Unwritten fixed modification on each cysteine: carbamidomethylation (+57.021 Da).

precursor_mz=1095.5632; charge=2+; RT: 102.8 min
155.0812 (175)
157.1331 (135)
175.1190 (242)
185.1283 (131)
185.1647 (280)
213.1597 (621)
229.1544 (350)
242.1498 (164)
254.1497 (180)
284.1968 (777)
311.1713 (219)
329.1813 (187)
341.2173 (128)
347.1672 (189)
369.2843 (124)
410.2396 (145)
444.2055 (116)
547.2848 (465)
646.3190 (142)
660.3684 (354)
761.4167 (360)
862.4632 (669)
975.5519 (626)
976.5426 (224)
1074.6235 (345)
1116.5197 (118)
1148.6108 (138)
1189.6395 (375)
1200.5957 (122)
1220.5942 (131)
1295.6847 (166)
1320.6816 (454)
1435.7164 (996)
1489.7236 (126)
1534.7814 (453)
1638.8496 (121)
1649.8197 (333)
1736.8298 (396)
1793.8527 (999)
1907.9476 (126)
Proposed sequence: VLALGSDVDMDVLTTLSLGDR
Estimated probability: 0.99
Modified residues: none | Elemental formula: C93H160N24O34S | Precursor mass error: -6.0 ppm | Protein match: Collagen alpha-2(VI) chain (COL6A2, P12110) | Protein's organism: Homo sapiens | Order not fixed by the main ion series: V1-L2, S17-L18, G19-D20
Peak assignments:
ion	m/z
internal LA-CO	157.1331
y_1	175.1190
internal LA	185.1283
a_2	185.1647
b_2	213.1597
internal ALG	242.1498
b_3	284.1968
internal ALGS	329.1813
y_3	347.1672
y_5	547.2848
y_6	660.3684
y_7	761.4167
y_8	862.4632
y_9	975.5519
y_10	1074.6235
b_11	1116.5197
y_11	1189.6395
y_12	1320.6816
y_13	1435.7164
y_14	1534.7814
y_15	1649.8197
y_16	1736.8298
y_17	1793.8527

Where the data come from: Sampled organism(s): Homo sapiens. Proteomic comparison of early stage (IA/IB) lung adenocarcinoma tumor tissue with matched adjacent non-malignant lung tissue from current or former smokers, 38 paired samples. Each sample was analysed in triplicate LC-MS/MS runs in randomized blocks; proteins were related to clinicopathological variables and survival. Acquired with HCD fragmentation.